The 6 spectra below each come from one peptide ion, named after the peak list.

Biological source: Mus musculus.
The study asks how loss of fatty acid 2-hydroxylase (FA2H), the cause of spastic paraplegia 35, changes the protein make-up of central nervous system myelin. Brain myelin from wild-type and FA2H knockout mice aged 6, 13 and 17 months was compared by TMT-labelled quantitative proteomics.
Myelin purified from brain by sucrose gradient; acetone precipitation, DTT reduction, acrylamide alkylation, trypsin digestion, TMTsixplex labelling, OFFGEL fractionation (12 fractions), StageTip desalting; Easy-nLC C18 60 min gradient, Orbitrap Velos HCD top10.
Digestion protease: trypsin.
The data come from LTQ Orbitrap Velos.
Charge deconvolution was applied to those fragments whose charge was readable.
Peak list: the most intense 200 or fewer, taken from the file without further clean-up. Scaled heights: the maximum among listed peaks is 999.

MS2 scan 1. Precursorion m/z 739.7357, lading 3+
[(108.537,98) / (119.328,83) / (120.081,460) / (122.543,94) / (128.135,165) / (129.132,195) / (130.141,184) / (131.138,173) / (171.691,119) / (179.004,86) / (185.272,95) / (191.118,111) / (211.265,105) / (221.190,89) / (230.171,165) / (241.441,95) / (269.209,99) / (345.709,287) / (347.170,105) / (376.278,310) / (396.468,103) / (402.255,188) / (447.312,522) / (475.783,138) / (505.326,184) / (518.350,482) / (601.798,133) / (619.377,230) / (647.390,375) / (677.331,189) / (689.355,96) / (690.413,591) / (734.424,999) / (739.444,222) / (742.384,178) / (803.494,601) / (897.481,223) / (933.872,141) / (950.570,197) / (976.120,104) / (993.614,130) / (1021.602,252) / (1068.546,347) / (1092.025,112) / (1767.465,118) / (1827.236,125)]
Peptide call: K[TMT6plex]FNALFAQGNYSEAAK[TMT6plex] (prob. 90%)
Calculated monoisotopic mass: 2216.1995 Da
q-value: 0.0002
Neutral mass: 2216.185 Da
Fragment ions:
m/z 120.081: imm(F)
m/z 128.135: reporter
m/z 129.132: reporter
m/z 130.141: reporter
m/z 131.138: reporter
m/z 230.171: intact tag
m/z 345.709: b4++
m/z 347.170: internal-FAQ
m/z 376.278: y1
m/z 402.255: b5++
m/z 447.312: y2
m/z 475.783: b6++
m/z 505.326: b2
m/z 518.350: y3
m/z 619.377: b3
m/z 647.390: y4
m/z 690.413: b4
m/z 734.424: y5
m/z 742.384: b11++
m/z 803.494: b5
m/z 897.481: y6
m/z 950.570: b6
m/z 1021.602: b7
m/z 1068.546: y8

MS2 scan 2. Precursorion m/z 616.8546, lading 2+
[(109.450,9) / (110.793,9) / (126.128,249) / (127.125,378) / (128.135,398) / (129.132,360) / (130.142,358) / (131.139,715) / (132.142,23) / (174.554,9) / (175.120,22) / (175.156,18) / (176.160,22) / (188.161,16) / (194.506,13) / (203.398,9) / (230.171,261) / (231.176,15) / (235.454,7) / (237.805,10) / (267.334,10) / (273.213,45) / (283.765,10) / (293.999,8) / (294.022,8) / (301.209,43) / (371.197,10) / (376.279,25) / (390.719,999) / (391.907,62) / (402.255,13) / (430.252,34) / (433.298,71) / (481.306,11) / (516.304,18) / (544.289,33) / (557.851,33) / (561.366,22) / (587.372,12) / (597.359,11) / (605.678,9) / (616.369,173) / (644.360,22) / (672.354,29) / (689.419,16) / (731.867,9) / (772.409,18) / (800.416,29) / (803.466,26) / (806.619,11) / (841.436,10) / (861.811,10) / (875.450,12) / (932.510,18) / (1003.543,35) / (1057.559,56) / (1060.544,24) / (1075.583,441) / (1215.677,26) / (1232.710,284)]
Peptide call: [TMT6plex]-AENQQGK[TMT6plex] (prob. 90%)
Calculated monoisotopic mass: 1231.6926 Da
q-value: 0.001
Taxon: Mus musculus
Neutral mass: 1231.695 Da
Fragment ions:
m/z 126.128: reporter
m/z 127.125: reporter
m/z 128.135: reporter
m/z 129.132: reporter
m/z 130.142: reporter
m/z 131.139: reporter
m/z 132.142: reporter isotope
m/z 230.171: intact tag
m/z 231.176: intact tag isotope
m/z 273.213: a1
m/z 301.209: b1
m/z 376.279: y1
m/z 402.255: a2
m/z 430.252: b2
m/z 433.298: y2
m/z 516.304: a3
m/z 544.289: b3
m/z 561.366: y3
m/z 644.360: a4
m/z 672.354: b4
m/z 689.419: y4
m/z 800.416: b5
m/z 803.466: y5
m/z 932.510: y6
m/z 1232.710: p

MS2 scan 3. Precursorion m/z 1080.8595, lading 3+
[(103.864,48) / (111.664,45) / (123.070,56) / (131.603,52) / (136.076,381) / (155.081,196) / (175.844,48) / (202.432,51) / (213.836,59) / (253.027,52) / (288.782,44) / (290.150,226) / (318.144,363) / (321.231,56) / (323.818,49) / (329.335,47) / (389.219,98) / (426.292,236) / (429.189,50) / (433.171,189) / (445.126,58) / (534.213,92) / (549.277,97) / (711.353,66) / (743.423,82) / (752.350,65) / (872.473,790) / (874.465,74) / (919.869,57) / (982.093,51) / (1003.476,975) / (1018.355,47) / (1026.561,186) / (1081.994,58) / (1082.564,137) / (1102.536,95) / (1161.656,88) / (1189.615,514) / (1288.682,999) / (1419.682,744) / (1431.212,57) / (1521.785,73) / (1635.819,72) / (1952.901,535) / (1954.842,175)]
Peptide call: [TMT6plex]-PVPGYEPGYVPGYDTPGYVPGYHGPGYR (prob. 90%)
Calculated monoisotopic mass: 3239.5555 Da
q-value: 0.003
Taxon: Mus musculus
Neutral mass: 3239.557 Da
Fragment ions:
m/z 136.076: imm(Y)
m/z 155.081: internal-PG
m/z 318.144: internal-PGY
m/z 426.292: b2
m/z 433.171: internal-PGYD
m/z 549.277: y5
m/z 743.423: b5
m/z 752.350: y14-NH3++
m/z 872.473: b6
m/z 1003.476: y9
m/z 1026.561: b8
m/z 1102.536: y10
m/z 1189.615: b9
m/z 1288.682: b10
m/z 1419.682: y13
m/z 1952.901: y18

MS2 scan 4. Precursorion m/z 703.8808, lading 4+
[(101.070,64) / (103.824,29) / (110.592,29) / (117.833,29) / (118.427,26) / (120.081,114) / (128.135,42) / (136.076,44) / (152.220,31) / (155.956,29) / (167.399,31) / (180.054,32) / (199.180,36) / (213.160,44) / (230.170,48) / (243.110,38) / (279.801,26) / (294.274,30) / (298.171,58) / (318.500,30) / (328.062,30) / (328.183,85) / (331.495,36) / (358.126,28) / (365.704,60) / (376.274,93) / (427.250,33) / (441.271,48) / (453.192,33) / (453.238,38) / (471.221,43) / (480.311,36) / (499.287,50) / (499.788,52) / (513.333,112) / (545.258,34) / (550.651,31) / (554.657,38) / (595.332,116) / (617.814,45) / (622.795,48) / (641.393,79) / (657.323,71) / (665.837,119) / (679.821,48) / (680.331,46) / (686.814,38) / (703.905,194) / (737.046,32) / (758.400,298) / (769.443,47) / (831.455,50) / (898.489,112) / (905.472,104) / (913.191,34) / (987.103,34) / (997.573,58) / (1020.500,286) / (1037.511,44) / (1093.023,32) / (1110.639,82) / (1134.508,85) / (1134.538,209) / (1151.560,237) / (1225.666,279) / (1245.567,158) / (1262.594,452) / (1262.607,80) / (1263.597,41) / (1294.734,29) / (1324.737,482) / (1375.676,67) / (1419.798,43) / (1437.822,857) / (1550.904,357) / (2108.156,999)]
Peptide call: [TMT6plex]-HIDYFN[Deamidated]NQIIVDLVEQQHK[TMT6plex] (prob. 95%)
Calculated monoisotopic mass: 2811.4961 Da
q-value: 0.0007
Taxon: Mus musculus
Neutral mass: 2811.494 Da
Fragment ions:
m/z 101.070: imm(Q)
m/z 120.081: imm(F)
m/z 128.135: reporter
m/z 136.076: imm(Y)
m/z 213.160: internal-IV
m/z 230.170: intact tag
m/z 243.110: internal-NQ
m/z 298.171: b3++
m/z 328.183: internal-IVD
m/z 376.274: y1
m/z 427.250: internal-VDLV
m/z 441.271: internal-IIVD
m/z 453.238: b5++
m/z 471.221: internal-N[Deamidated]NQI
m/z 480.311: b2
m/z 499.287: y6++
m/z 499.788: y6++ isotope
m/z 513.333: y2
m/z 595.332: b3
m/z 622.795: b8-H2O++
m/z 641.393: y3
m/z 679.821: b9-NH3++
m/z 758.400: b4
m/z 769.443: y4
m/z 898.489: y5
m/z 905.472: b5
m/z 1020.500: b6
m/z 1110.639: y7
m/z 1134.538: b7
m/z 1225.666: y8
m/z 1245.567: b8-NH3
m/z 1262.594: b8
m/z 1263.597: b8 isotope
m/z 1324.737: y9
m/z 1375.676: b9
m/z 1419.798: y10-H2O
m/z 1437.822: y10
m/z 1550.904: y11

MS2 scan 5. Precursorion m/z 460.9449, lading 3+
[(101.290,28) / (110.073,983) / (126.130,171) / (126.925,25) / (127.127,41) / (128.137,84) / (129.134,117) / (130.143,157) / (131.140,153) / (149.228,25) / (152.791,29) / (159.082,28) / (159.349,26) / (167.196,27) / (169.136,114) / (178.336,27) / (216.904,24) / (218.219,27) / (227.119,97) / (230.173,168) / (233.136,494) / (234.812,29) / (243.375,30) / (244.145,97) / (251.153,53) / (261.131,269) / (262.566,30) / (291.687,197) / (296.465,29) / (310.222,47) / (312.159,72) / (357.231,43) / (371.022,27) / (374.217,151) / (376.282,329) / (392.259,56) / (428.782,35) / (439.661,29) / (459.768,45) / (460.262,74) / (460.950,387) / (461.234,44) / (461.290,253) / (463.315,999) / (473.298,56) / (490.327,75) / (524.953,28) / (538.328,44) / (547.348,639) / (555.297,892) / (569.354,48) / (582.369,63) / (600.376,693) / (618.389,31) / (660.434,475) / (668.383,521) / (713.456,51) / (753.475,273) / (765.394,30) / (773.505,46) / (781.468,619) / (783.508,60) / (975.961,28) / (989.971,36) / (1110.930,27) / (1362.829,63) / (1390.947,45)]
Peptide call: SRPVDILHSK[TMT6plex] (prob. 99%)
Calculated monoisotopic mass: 1379.8088 Da
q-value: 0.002
Taxon: Mus musculus
Neutral mass: 1379.813 Da
Fragment ions:
m/z 110.073: imm(H)
m/z 126.130: reporter
m/z 127.127: reporter
m/z 128.137: reporter
m/z 129.134: reporter
m/z 130.143: reporter
m/z 131.140: reporter
m/z 227.119: b2-NH3
m/z 230.173: intact tag
m/z 244.145: b2
m/z 251.153: internal-LH
m/z 291.687: y3-H2O++
m/z 312.159: internal-PVD
m/z 357.231: y4++
m/z 376.282: y1
m/z 460.950: p+++
m/z 463.315: y2
m/z 538.328: internal-PVDIL
m/z 555.297: b5
m/z 569.354: y8++
m/z 582.369: y3-H2O
m/z 600.376: y3
m/z 668.383: b6
m/z 713.456: y4
m/z 753.475: a7
m/z 781.468: b7

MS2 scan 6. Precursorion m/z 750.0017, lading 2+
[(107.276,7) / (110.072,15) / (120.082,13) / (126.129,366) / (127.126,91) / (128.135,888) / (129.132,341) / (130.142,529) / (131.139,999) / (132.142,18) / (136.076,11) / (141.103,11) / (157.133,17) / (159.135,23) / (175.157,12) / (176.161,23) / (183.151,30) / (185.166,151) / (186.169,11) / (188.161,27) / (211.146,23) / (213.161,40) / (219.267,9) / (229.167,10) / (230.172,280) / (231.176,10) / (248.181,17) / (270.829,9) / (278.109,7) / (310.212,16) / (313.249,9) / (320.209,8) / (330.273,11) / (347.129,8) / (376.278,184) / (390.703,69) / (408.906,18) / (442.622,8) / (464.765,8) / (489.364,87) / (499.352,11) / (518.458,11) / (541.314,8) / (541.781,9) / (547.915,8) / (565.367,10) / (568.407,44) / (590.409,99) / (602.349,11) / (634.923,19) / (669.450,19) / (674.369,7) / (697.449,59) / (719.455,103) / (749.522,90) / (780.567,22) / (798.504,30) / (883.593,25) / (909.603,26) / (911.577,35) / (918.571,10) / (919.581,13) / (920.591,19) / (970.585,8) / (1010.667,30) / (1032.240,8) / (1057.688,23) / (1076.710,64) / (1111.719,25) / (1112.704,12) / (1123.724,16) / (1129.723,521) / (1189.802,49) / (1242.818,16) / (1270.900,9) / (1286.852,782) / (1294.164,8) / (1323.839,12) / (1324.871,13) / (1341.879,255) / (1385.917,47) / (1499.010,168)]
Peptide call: LVPLK[TMT6plex]ETIK[TMT6plex] (prob. 99%)
Calculated monoisotopic mass: 1497.9900 Da
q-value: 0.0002
Taxon: Mus musculus
Neutral mass: 1497.989 Da
Fragment ions:
m/z 126.129: reporter
m/z 127.126: reporter
m/z 128.135: reporter
m/z 129.132: reporter
m/z 130.142: reporter
m/z 131.139: reporter
m/z 132.142: reporter isotope
m/z 183.151: internal-PL-CO
m/z 185.166: a2
m/z 186.169: a2 isotope
m/z 211.146: internal-PL
m/z 213.161: b2
m/z 230.172: intact tag
m/z 231.176: intact tag isotope
m/z 310.212: b3
m/z 376.278: y1
m/z 489.364: y2
m/z 568.407: internal-PLK[TMT6plex]
m/z 590.409: y3
m/z 634.923: y7-H2O++
m/z 697.449: internal-PLK[TMT6plex]E
m/z 719.455: y4
m/z 780.567: b5
m/z 909.603: b6
m/z 911.577: internal-PLK[TMT6plex]ETI
m/z 1076.710: y5
m/z 1123.724: b8
m/z 1189.802: y6
m/z 1286.852: y7
m/z 1385.917: y8
m/z 1499.010: p